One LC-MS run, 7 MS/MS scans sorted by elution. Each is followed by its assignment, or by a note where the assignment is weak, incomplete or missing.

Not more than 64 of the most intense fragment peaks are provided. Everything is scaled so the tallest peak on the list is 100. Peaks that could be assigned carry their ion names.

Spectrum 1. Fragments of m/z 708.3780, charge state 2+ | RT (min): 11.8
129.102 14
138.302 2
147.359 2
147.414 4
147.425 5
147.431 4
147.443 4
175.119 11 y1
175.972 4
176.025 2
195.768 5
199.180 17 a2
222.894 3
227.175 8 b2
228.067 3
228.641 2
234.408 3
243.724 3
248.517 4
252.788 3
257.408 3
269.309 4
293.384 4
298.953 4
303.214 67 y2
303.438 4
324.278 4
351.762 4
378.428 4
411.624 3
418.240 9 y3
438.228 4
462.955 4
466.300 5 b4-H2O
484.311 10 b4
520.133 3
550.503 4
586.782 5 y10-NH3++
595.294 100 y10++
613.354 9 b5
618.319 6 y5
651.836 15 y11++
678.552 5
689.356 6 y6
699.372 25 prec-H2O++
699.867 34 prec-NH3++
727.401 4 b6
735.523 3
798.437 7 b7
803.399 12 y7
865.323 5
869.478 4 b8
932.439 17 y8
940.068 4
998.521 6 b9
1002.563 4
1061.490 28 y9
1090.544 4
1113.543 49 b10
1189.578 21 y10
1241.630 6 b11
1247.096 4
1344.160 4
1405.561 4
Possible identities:
1) IIKEENAAEDKR (99%)
Mods: none; Matched intensity: 76%; Precursor neutral mass: 1414.741 Da

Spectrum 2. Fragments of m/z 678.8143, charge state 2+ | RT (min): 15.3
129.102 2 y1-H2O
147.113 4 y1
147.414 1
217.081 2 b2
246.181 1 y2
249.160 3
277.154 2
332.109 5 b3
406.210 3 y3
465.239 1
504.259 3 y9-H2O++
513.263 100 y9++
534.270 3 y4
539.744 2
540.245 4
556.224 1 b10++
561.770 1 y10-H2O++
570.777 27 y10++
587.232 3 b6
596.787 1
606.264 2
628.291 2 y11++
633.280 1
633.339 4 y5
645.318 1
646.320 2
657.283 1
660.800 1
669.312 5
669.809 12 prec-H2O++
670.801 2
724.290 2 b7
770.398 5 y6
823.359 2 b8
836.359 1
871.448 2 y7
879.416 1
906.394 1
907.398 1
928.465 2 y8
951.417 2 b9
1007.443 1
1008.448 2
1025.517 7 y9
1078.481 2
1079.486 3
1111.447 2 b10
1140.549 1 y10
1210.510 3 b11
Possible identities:
1) TDDPGTHVQC[Carbamidomethyl]VK (99%)
Mods: carbamidomethylation on C10; Matched intensity: 83%; Precursor neutral mass: 1355.614 Da

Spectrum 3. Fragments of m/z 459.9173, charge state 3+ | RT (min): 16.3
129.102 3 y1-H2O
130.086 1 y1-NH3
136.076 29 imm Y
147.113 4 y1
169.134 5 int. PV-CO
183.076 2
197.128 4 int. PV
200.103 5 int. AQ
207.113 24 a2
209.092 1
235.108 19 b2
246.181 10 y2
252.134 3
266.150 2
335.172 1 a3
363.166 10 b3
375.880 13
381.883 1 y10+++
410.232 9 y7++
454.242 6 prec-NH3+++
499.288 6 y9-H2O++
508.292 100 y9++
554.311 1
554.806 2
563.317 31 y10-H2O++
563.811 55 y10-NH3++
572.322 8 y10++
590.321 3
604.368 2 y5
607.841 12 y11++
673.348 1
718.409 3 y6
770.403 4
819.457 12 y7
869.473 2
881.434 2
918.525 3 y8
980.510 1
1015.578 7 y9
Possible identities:
1) YAQPVTNTKEVK (99%)
Mods: none; Matched intensity: 91%; Precursor neutral mass: 1376.730 Da

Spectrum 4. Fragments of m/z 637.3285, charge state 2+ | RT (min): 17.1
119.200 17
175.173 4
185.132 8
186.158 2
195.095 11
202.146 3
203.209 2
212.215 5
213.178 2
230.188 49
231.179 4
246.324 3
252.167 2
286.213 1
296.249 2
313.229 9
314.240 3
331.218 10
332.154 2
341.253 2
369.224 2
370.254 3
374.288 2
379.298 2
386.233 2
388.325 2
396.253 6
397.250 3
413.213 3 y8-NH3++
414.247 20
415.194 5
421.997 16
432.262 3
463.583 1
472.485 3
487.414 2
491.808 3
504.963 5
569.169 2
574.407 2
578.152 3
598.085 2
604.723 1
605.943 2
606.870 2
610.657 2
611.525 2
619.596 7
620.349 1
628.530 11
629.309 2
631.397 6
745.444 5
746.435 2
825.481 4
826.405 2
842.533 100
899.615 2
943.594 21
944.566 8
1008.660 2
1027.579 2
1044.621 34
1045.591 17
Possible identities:
1) TQTTPNGSLQAR (60%)
Precursor neutral mass: 1272.642 Da

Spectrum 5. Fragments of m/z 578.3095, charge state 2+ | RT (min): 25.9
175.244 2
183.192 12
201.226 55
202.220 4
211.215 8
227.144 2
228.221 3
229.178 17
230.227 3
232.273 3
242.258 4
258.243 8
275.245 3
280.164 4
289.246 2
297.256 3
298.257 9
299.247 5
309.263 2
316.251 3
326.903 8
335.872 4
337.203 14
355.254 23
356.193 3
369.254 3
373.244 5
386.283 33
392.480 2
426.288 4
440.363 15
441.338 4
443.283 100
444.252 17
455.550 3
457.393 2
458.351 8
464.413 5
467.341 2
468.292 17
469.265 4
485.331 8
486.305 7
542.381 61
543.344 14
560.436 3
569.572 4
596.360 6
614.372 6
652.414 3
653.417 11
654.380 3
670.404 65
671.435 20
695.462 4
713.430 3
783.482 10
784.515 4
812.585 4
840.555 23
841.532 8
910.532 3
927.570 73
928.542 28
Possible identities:
1) EVSGLQVGPGGR (60%)
Precursor neutral mass: 1154.604 Da

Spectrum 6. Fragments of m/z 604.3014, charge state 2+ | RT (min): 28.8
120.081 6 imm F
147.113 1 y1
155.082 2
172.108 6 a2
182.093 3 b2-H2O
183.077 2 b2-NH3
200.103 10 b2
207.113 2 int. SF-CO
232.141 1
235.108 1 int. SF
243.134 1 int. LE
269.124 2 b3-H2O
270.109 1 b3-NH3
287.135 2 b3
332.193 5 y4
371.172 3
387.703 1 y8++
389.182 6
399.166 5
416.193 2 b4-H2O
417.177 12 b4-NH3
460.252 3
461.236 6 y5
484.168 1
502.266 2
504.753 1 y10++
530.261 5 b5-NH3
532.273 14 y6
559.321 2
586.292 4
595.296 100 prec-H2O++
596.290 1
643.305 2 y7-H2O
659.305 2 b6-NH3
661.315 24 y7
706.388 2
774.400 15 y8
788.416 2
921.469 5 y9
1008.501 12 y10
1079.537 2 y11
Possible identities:
1) QASFLEAEGGAK (99%)
Mods: none; Matched intensity: 88%; Precursor neutral mass: 1206.588 Da

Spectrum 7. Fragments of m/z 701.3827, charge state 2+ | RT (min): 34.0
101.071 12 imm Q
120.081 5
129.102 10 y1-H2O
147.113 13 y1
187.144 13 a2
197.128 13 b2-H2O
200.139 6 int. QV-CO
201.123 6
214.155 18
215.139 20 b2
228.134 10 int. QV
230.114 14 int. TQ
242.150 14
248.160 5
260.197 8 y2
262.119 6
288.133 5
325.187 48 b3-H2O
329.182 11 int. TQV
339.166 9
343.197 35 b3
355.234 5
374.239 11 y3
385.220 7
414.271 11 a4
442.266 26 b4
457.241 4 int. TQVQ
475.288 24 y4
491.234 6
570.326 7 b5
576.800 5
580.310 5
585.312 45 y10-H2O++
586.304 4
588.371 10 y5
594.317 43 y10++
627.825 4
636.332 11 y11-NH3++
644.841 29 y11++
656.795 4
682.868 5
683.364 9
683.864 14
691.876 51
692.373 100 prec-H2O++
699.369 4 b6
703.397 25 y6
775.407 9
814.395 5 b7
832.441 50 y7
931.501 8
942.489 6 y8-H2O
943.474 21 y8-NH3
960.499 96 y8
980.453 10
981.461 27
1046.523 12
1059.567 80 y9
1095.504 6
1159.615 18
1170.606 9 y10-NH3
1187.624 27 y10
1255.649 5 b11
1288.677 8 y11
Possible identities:
1) ITQVQEDITNLK (99%)
Mods: none; Matched intensity: 76%; Precursor neutral mass: 1400.751 Da

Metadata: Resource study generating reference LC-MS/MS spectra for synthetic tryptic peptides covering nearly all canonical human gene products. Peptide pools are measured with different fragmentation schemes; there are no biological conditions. MS2 fragmentation method: HCD. The peptides are synthetic standards.